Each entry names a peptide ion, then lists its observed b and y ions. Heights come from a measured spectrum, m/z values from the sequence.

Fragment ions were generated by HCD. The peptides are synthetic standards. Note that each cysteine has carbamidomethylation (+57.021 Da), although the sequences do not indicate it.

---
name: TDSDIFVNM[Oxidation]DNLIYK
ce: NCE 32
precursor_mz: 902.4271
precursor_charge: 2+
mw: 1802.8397
peaks:
  147.113: 18  # y1
  217.082: 59  # b2
  304.114: 15  # b3
  310.176: 45  # y2
  419.141: 100  # b4
  423.260: 18  # y3
  513.750: 2  # y8++
  532.225: 25  # b5
  536.344: 10  # y4
  650.387: 15  # y5
  679.293: 11  # b6
  765.414: 14  # y6
  778.362: 3  # b7
  912.450: 12  # y7
  1026.492: 56  # y8
  1125.561: 41  # y9
  1272.629: 52  # y10
  1385.713: 7  # y11
  1500.740: 2  # y12
  1587.772: 1  # y13

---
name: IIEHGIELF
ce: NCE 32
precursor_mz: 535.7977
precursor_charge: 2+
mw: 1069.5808
peaks:
  166.086: 89  # y1
  227.175: 5  # b2
  279.170: 18  # y2
  396.716: 3  # b7++
  493.277: 10  # b4
  550.298: 33  # b5
  663.382: 26  # b6
  792.425: 100  # b7
  905.509: 19  # b8
  957.504: 3  # y8

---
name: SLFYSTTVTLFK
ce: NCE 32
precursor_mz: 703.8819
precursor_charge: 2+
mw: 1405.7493
peaks:
  147.113: 7  # y1
  201.123: 73  # b2
  294.181: 17  # y2
  348.192: 33  # b3
  407.265: 12  # y3
  508.313: 32  # y4
  511.255: 2  # b4
  598.287: 1  # b5
  607.381: 10  # y5
  708.429: 16  # y6
  800.383: 1  # b7
  809.477: 24  # y7
  896.509: 100  # y8
  1059.572: 58  # y9
  1206.641: 30  # y10

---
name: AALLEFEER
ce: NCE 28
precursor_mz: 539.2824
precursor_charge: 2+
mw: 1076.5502
peaks:
  143.081: 15  # b2
  175.119: 4  # y1
  256.166: 55  # b3
  304.162: 8  # y2
  369.250: 9  # b4
  411.703: 5  # y6++
  433.204: 8  # y3
  468.245: 16  # y7++
  498.292: 4  # b5
  503.764: 2  # y8++
  580.273: 43  # y4
  709.315: 100  # y5
  822.399: 81  # y6
  935.483: 26  # y7
  1006.520: 2  # y8

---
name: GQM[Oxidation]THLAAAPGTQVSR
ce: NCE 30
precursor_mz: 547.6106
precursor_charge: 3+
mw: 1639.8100
peaks:
  175.119: 2  # y1
  186.087: 5  # b2
  262.151: 4  # y2
  295.666: 1  # y5++
  342.660: 1  # b6++
  361.219: 8  # y3
  372.704: 100  # y7++
  378.179: 7  # b7++
  408.222: 6  # y8++
  413.697: 12  # b8++
  449.216: 3  # b9++
  489.278: 11  # y4
  497.742: 1  # b10++
  571.229: 5  # b5
  590.326: 12  # y5
  604.331: 1  # y12++
  647.347: 36  # y6
  684.313: 8  # b6
  728.372: 7  # y14++
  744.400: 80  # y7
  755.350: 10  # b7
  815.437: 5  # y8
  826.388: 26  # b8
  886.474: 5  # y9
  897.425: 35  # b9
  957.511: 2  # y10

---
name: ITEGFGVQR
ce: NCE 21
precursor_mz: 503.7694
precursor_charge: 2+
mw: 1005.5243
peaks:
  175.119: 3  # y1
  215.139: 53  # b2
  303.178: 10  # y2
  303.672: 1  # y5++
  344.182: 4  # b3
  396.704: 8  # y7++
  401.203: 5  # b4
  402.246: 4  # y3
  447.227: 24  # y8++
  459.267: 36  # y4
  548.271: 6  # b5
  606.336: 15  # y5
  663.357: 51  # y6
  704.361: 1  # b7
  792.400: 100  # y7
  832.420: 1  # b8
  893.448: 34  # y8

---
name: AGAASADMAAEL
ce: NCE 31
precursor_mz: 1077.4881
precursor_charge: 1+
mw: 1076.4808
peaks:
  129.066: 9  # b2
  200.103: 45  # b3
  271.140: 49  # b4
  358.172: 61  # b5
  429.209: 39  # b6
  544.236: 100  # b7
  675.277: 90  # b8
  746.314: 59  # b9

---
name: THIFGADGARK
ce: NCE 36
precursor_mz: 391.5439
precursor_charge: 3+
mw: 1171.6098
peaks:
  147.113: 9  # y1
  187.629: 3  # y3++
  216.140: 28  # y4++
  239.114: 100  # b2
  273.653: 12  # y5++
  303.214: 5  # y2
  309.172: 3  # y6++
  352.198: 35  # b3
  374.251: 10  # y3
  400.190: 7  # b8++
  431.272: 69  # y4
  499.266: 3  # b4
  546.299: 50  # y5
  556.288: 11  # b5
  617.337: 7  # y6
  674.358: 15  # y7
  821.426: 6  # y8

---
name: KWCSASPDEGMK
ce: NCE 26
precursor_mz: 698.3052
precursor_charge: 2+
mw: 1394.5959
peaks:
  147.113: 18  # y1
  278.153: 6  # y2
  315.182: 15  # b2
  335.175: 17  # y3
  464.217: 40  # y4
  475.212: 15  # b3
  676.297: 40  # y6
  720.313: 15  # b6
  763.329: 30  # y7
  834.366: 16  # y8
  921.398: 58  # y9
  932.393: 33  # b8
  1061.436: 6  # b9
  1081.429: 100  # y10
  1118.457: 13  # b10
  1249.498: 18  # b11
  1267.508: 76  # y11

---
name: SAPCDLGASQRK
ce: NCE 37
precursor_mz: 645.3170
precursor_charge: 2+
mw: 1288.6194
peaks:
  147.113: 2  # y1
  159.076: 9  # b2
  303.214: 4  # y2
  323.685: 1  # y6++
  380.227: 4  # y7++
  431.272: 4  # y3
  437.741: 2  # y8++
  517.756: 25  # y9++
  566.282: 100  # y10++
  589.342: 15  # y5
  601.801: 3  # y11++
  646.363: 79  # y6
  759.447: 53  # y7
  874.474: 61  # y8
  1034.505: 50  # y9
  1131.557: 23  # y10